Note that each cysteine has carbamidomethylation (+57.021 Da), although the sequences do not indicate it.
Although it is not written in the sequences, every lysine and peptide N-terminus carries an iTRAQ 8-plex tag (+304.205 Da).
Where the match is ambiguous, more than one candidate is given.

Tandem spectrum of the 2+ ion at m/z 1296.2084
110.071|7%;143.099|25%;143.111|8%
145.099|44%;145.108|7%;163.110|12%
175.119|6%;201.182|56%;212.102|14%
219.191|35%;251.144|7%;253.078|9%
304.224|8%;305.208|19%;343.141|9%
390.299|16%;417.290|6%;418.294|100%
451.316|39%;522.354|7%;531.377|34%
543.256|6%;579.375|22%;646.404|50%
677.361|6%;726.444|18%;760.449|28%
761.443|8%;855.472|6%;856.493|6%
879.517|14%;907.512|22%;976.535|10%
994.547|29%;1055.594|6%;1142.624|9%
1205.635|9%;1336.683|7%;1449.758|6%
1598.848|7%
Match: LIDNFSPNMISSLEFGAK - 99%
Modifications: only the fixed ones; Chemical formula: C103[13C]14H187N27[15N]2O34S; Mass error: +3.7 ppm; Share of listed intensity explained: 65%; Cleavages seen: 15 of 17; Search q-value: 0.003; Protein: Pyrroline-5-carboxylate synthetase (C7M84_005978, A0A3R7SUC6); Precursor neutral mass: 2590.402 Da; Order taken from the database: P7-N8, S12-L13
Annotation:
212.102	int PN
305.208	whole tag
343.141	int PNM
390.299	a1
418.294	b1
451.316	y1
522.354	y2
531.377	b2
543.256	int PNMIS
579.375	y3
646.404	b3
726.444	y4
760.449	b4
855.472	y5
879.517	a5
907.512	b5
976.535	b6-H2O
994.547	b6
1055.594	y7
1142.624	y8
1205.635	b8
1336.683	b9
1449.758	b10

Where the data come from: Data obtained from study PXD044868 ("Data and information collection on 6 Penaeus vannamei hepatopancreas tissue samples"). Source species: Penaeus vannamei. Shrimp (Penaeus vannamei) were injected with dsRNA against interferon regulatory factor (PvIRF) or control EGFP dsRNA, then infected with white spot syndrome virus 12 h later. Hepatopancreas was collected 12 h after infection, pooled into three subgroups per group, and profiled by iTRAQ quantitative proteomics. The sample: material: hepatopancreas; treatment: white spot syndrome virus infection; time: 12 h post infection. Digestion of the proteins employed trypsin. For these measurements the instrument was Q Exactive HF.